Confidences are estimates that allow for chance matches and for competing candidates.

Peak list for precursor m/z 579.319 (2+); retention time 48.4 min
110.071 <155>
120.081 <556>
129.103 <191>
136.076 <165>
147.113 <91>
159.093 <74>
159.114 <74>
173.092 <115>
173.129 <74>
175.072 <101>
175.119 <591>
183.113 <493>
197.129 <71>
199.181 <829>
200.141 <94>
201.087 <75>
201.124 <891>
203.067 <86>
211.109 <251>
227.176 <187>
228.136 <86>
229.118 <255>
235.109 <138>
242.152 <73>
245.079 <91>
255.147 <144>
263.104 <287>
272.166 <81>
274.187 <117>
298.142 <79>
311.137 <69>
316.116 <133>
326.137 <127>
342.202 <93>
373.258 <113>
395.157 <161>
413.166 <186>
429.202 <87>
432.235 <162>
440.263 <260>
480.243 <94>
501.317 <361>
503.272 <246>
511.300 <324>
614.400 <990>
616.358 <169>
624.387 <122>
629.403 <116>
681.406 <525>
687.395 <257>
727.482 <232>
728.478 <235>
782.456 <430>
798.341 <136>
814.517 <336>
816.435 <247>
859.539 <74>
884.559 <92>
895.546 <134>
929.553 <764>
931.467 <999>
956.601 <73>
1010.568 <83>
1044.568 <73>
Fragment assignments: 175.119 y1+ +R, 440.263 y4+ +PAP, 511.300 y5+ +A, 624.387 y6+ +I, 681.406 y7+ +G, 782.456 y8+ +T, 895.546 y9+ +L, 1010.568 y10+ +D, 263.104 b2+ +FD, 255.147 y2-NH3+, 235.109 a2+, 242.152 int(GIA), 120.081 imm(F)
Interpretation: FDLTGIAPAPR
Conf.: very strong, 99%
Mods: none
Monoisotopic mass: 1156.6241 Da
Explained intensity: 24%
Cleavages seen: 8 of 10
Order not fixed by the main ion series: P8-P10
Looks chimeric with: EVDSILQVVR, 2+, precursor 579.33. Ions: 229.118 b2+, 274.187 y2+, 373.258 y3+, 501.317 y4+, 614.400 y5+, 727.482 y6+, 814.517 y7+

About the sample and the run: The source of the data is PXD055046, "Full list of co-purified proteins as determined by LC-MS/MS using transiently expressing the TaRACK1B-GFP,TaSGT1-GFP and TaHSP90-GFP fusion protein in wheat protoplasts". The sample comes from Triticum aestivum. Enzymatic digestion was performed using trypsin. Fragmentation: HCD.